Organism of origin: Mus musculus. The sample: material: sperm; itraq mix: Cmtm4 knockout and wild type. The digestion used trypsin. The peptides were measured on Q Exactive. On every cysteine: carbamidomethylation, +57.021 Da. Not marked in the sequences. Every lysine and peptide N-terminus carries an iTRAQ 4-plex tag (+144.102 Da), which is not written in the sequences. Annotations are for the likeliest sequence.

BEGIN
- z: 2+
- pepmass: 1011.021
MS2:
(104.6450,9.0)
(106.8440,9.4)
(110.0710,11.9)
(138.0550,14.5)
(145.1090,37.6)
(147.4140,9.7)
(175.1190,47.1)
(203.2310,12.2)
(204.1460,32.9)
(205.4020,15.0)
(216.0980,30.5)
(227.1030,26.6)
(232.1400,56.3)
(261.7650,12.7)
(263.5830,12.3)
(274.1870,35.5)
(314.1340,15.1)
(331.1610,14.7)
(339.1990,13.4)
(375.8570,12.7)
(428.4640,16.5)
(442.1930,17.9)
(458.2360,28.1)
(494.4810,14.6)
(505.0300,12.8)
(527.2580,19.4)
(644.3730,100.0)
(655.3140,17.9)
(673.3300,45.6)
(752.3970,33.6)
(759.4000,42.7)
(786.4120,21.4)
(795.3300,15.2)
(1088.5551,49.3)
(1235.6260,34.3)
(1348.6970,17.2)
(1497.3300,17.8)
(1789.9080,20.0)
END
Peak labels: y1 +R 175.12, y2 +V 274.19, y5 +IQE 644.37, y6 +D 759.40, y9 +SIE 1088.56, y10 +F 1235.63, y15 1789.91, b1 +S 232.14, b3 +PE 458.24, b5 +SQ 673.33, b6 +L 786.41, b4-H2O 527.26, b5-H2O 655.31, a1 204.15, internal-SQ 216.10, internal-PE 227.10, internal-PES 314.13, internal-PESQ 442.19, cleaved tag 145.11
Best candidate: SPESQLFSIEDIQEVR (0.99)
Modified residues: only the fixed ones
Molecular formula: C85[13C]3H141N22[15N]O31
Share of listed intensity explained: 71%
Source protein: 1-phosphatidylinositol 4,5-bisphosphate phosphodiesterase delta-1 (Plcd1, Q8R3B1)
Position in protein: 61-76
Taxon: Mus musculus
Stretches of unproven order: P2-E3, S4-Q5, S8-E10, I12-E14